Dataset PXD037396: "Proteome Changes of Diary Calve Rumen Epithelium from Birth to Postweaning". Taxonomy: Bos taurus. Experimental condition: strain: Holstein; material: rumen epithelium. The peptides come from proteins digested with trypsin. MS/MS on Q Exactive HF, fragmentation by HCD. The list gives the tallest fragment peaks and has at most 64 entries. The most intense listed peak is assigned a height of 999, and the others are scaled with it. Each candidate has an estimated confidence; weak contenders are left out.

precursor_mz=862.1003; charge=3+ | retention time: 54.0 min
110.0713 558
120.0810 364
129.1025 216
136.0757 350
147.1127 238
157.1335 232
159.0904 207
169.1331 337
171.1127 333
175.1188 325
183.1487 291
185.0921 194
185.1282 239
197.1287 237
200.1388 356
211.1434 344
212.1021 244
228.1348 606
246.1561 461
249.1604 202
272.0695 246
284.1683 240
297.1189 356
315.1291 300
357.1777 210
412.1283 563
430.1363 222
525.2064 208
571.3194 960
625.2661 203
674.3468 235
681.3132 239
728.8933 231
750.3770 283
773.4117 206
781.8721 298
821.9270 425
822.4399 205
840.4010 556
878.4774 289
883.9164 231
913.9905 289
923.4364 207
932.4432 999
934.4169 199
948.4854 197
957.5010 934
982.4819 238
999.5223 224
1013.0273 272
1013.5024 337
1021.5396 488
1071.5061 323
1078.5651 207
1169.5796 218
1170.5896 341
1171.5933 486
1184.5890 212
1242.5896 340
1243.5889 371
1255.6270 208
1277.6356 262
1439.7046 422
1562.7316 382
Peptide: (-17.03)-QC(+57.02)ASLQSAIADAEQRGELALKDAR
Certainty: 90%
Competing matches: none found
Precursor mass error: +3.1 ppm
Cleavages seen: 10 of 23
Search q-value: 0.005
Identified fragments:
ion	m/z
y1	175.12
y2	246.16
b2	272.07
b4-H2O	412.13
b4	430.14
b5-H2O	525.21
y13++	728.89
y15++	821.93
y16++	878.48
y17++	913.99
y18-H2O++	948.49
y18++	957.50
y19-NH3++	1013.03
y19++	1021.54